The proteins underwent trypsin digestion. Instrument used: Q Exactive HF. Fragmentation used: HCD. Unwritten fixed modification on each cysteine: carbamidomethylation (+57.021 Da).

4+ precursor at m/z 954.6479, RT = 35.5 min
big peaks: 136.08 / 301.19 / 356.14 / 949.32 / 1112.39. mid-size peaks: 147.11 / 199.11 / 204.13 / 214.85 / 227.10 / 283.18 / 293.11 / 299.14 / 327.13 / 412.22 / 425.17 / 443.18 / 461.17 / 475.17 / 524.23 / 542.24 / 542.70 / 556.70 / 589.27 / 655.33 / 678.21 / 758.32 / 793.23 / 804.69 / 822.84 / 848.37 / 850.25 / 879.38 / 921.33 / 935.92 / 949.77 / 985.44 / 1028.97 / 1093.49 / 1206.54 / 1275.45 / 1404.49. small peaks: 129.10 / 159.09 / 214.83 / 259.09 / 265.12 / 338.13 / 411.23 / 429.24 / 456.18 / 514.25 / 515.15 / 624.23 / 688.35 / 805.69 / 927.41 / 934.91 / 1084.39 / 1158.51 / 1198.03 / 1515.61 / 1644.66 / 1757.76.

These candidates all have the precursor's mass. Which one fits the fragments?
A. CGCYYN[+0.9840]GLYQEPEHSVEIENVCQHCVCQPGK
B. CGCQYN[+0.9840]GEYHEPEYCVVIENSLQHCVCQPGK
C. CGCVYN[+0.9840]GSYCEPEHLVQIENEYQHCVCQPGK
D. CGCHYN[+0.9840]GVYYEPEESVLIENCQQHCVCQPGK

CGCHYN[+0.9840]GVYYEPEESVLIENCQQHCVCQPGK, option D.

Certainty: firm, 98%
Fragment assignments: y1-H2O 129.10; Y immonium 136.08; y1 147.11; internal-EP-CO 199.11; y2 204.13; internal-EP 227.10; internal-EE 259.09; internal-YE-CO 265.12; y3-H2O 283.18; internal-YE 293.11; internal-YY-CO 299.14; y3 301.19; internal-YY 327.13; internal-EPE-H2O 338.13; internal-EPE 356.14; y4-H2O 411.23; y4-NH3 412.22; y4 429.24; internal-PEES 443.18; internal-YYE 456.18; b8^2 475.17; b4 515.15; internal-PEESV 542.24; b9^2 556.70; y5 589.27; internal-PEESVL 655.33; b5 678.21; y6 688.35; y12^2 758.32; b6 793.23; y20^3 804.69; y13^2 822.84; y7 848.37; b7 850.25; y14^2 879.38; a8 921.33; y15-NH3^2 927.41; y15^2 935.92; b8 949.32; y8 985.44; y17^2 1028.97; a9 1084.39; y18^2 1093.49; b9 1112.39; y20-NH3^2 1198.03; y20^2 1206.54; b10 1275.45; b11 1404.49; y12 1515.61; y13 1644.66; y14 1757.76